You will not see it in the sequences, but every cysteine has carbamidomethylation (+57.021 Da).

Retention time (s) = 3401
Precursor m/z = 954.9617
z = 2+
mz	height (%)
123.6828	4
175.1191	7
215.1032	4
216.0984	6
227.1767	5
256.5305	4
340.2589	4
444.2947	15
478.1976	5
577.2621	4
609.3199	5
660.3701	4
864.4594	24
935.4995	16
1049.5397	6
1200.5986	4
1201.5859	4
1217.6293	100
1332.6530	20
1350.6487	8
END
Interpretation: VDTNFDPANAGFTDAVVR
Est. probability: 0.99
Matched intensity: 88%; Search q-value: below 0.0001; Protein: LPS-assembly protein LptD (lptD, Q57E55); Protein positions: 495-512; Taxon: Brucella abortus; Neutral mass: 1907.909 Da; Order not fixed by the main ion series: V1-D2, T3-F5, P7-A8, G11-F12, T13-D14, A15-V17
Annotated peaks:
mz,ion
1217.6293,y12+
864.4594,y8+
1332.6530,y13+
935.4995,y9+
444.2947,y4+
175.1191,y1+
1049.5397,y10+
216.0984,int(TN)
609.3199,y12++
478.1976,int(DTNF)
215.1032,b2+
660.3701,y6+
1200.5986,y12-NH3+
577.2621,b5+

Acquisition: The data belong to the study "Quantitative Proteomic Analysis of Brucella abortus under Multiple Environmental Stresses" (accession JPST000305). The specimen is from Brucella abortus. Conditions of this sample: strain: 104-M; material: cells. Enzymatic digestion was performed using trypsin. Acquired on Q Exactive.